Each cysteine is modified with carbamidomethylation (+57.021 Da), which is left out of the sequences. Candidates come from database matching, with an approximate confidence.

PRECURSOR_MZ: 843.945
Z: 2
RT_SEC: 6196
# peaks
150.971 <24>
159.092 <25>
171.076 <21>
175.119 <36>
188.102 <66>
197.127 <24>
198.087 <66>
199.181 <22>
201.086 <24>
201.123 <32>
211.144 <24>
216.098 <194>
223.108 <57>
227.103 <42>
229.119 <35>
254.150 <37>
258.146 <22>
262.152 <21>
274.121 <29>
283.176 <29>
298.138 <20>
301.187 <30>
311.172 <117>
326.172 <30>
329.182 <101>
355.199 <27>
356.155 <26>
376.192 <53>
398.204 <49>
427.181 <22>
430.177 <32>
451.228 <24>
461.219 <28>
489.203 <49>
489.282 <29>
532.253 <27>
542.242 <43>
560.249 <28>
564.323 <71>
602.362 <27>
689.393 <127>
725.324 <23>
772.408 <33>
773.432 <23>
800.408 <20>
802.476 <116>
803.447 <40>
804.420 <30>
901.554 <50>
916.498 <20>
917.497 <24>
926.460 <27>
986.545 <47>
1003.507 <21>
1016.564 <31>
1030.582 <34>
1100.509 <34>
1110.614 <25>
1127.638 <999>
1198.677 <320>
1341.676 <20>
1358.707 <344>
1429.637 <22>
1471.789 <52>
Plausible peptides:
1. NTLCAPEVISLINSR, 0.99
Chemical formula: C71H123N21O24S; Matched intensity: 77%; Bonds covered: 13 of 14; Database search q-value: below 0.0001; Order not shown by the fragments: N1-T2
Fragment matches:
175.119 → y1
188.102 → a2
198.087 → b2-18
201.123 → internal IS
216.098 → b2
227.103 → internal PE
229.119 → internal EV
262.152 → y2
274.121 → internal LC
298.138 → internal APE
301.187 → a3
311.172 → b3-18
326.172 → internal PEV
329.182 → b3
376.192 → y3
489.282 → y4
532.253 → a5
542.242 → b5-18
560.249 → b5
564.323 → y10^2
602.362 → y5
689.393 → y6
802.476 → y7
901.554 → y8
1030.582 → y9
1110.614 → y10-17
1127.638 → y10
1198.677 → y11
1341.676 → y12-17
1358.707 → y12
1471.789 → y13

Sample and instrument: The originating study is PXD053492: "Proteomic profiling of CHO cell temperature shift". The origin of the sample is Cricetulus griseus. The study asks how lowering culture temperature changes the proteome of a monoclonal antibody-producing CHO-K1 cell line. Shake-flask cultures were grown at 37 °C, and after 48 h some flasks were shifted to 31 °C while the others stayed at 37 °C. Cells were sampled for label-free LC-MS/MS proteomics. The peptides come from proteins digested with trypsin. Fragmentation: HCD; instrument: Orbitrap Eclipse.